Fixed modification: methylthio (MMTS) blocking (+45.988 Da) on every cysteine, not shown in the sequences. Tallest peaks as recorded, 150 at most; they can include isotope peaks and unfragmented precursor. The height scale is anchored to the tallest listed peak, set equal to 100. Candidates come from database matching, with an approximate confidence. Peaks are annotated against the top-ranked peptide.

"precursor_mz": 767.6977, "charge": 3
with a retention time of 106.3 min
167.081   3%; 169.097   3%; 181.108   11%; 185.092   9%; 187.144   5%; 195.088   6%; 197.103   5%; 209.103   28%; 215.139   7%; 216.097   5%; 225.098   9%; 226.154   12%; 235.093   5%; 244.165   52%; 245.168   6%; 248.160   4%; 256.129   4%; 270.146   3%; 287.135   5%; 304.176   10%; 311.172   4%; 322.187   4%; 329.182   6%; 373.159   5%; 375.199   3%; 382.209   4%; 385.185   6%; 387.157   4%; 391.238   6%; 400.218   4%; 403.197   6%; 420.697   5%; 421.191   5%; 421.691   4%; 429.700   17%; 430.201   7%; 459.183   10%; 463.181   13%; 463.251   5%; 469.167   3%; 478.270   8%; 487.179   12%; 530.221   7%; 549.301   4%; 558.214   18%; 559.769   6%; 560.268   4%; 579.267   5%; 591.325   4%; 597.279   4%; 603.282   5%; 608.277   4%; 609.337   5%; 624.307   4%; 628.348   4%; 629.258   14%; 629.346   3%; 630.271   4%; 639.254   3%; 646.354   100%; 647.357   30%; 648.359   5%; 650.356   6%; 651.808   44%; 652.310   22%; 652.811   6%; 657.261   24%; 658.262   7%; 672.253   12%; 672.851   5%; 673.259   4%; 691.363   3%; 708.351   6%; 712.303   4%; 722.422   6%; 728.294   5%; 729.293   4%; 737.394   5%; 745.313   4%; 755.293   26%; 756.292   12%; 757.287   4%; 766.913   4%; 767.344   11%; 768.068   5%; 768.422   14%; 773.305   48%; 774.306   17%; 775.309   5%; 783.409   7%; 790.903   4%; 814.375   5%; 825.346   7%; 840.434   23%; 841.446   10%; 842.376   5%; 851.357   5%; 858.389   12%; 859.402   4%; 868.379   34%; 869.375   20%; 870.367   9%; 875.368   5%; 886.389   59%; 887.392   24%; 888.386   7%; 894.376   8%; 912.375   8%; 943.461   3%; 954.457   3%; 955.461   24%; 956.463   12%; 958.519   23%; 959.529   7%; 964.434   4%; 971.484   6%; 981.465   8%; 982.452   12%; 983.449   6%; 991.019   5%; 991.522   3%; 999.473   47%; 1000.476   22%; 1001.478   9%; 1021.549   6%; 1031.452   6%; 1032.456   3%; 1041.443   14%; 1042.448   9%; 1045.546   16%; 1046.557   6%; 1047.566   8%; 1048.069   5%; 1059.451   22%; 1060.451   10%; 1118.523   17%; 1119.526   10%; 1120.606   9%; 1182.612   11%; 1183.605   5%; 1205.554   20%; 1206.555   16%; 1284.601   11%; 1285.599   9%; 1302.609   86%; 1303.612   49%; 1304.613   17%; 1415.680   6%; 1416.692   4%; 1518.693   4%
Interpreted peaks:
244.17 y(2)
391.24 y(3)
478.27 y(4)
549.30 y(5)
646.35 y(6)
783.41 y(7)
840.43 y(8)
955.46 y(9)
1118.52 y(10)
559.77 y(10)++
1205.55 y(11)
603.28 y(11)++
1302.61 y(12)
651.81 y(12)++
1415.68 y(13)
708.35 y(13)++
487.18 b(4)
558.21 b(5)
672.25 b(6)
773.31 b(7)
387.16 b(7)++
886.39 b(8)
999.47 b(9)
226.15 y(2)-H2O
628.35 y(6)-H2O
1284.60 y(12)-H2O
469.17 b(4)-H2O
755.29 b(7)-H2O
868.38 b(8)-H2O
981.47 b(9)-H2O
982.45 b(9)-NH3
235.09 a(2)
459.18 a(4)
530.22 a(5)
745.31 a(7)
858.39 a(8)
971.48 a(9)
167.08 PS-H2O internal
169.10 PA internal
181.11 HA-CO internal
185.09 PS internal
187.14 TL-CO internal
195.09 GH internal
197.10 SH-CO internal
209.10 HA internal
215.14 TL internal
216.10 NT internal
225.10 SH internal
256.13 PAS internal
287.14 ANT internal
311.17 NTL-H2O internal
329.18 NTL internal
400.22 ANTL internal
403.20 PASF internal
463.18 PSYD internal
657.26 PSYDGH internal
245.17 y(2) M+1
560.27 y(10)++ M+1
647.36 y(6) M+1
648.36 y(6) M+2
652.31 y(12)++ M+1
652.81 y(12)++ M+2
658.26 PSYDGH internal M+1
673.26 b(6) M+1
756.29 b(7)-H2O M+1
774.31 b(7) M+1
775.31 b(7) M+2
869.38 b(8)-H2O M+1
887.39 b(8) M+1
956.46 y(9) M+1
983.45 b(9)-NH3 M+1
1000.48 b(9) M+1
1001.48 b(9) M+2
1119.53 y(10) M+1
1206.56 y(11) M+1
1285.60 y(12)-H2O M+1
1303.61 y(12) M+1
1304.61 y(12) M+2
1416.69 y(13) M+1
Rank 1: LCSHANTLLPSYDGHPASFPK
Est. probability: 99%
PTMs: only the fixed ones | Calculated monoisotopic mass: 2300.0718 Da | Error: -0.2 ppm | Bonds covered: 16 of 20 | From protein: Arrestin-related trafficking adapter 3 (ALY2, P47029) | Residues: 528-548 | Observed mass: 2300.071 Da | Residues the ladder does not order: L1-H4, P20-K21

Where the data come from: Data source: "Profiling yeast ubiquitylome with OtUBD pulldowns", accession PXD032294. Taxonomy: Saccharomyces cerevisiae. The sample: material: whole cell lysate, affinity pulldown eluate; medium: YPD; time: mid-exponential phase. Proteins were digested with trypsin. The instrument in this experiment was Q Exactive.